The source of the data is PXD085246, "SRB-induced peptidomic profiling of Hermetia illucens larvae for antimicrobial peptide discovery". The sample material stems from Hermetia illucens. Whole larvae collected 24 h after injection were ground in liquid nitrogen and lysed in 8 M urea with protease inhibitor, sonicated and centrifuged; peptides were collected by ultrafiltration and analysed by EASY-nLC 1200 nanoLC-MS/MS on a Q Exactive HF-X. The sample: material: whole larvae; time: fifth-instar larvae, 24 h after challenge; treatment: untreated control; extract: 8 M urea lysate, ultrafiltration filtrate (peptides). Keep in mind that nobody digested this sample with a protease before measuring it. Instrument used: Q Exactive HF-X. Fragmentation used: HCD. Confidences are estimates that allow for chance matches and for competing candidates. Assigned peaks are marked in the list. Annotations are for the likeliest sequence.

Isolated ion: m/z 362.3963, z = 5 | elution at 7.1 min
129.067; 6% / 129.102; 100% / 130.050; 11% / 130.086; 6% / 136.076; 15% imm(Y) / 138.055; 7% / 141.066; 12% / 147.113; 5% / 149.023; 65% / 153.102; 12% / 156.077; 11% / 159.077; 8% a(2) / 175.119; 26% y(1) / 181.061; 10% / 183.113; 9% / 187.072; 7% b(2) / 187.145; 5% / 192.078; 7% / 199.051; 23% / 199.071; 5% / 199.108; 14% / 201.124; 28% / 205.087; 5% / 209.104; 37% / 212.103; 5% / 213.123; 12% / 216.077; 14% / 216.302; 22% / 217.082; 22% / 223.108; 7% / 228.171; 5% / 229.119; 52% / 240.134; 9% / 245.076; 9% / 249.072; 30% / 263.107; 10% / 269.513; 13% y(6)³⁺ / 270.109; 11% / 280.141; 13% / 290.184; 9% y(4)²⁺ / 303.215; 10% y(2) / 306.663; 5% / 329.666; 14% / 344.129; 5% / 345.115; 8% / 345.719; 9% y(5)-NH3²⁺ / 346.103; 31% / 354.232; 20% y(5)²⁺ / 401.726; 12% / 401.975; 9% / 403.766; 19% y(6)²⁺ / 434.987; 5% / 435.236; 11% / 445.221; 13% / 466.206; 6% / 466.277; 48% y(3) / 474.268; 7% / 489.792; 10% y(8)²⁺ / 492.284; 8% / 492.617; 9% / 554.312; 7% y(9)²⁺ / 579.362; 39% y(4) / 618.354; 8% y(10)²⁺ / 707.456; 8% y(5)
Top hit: ADEEKKEGDVKIYKR
Chance of being right: 0.99
PTMs: none; Formula: C78H130N22O27; Calculated mass: 1806.9476 Da; Precursor mass error: -1.4 ppm; Matched intensity: 26%; Backbone bonds with an ion: 10 of 14; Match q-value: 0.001; Species: Hermetia illucens; Stretches of unproven order: A1-D2, E3-K5, G8-D9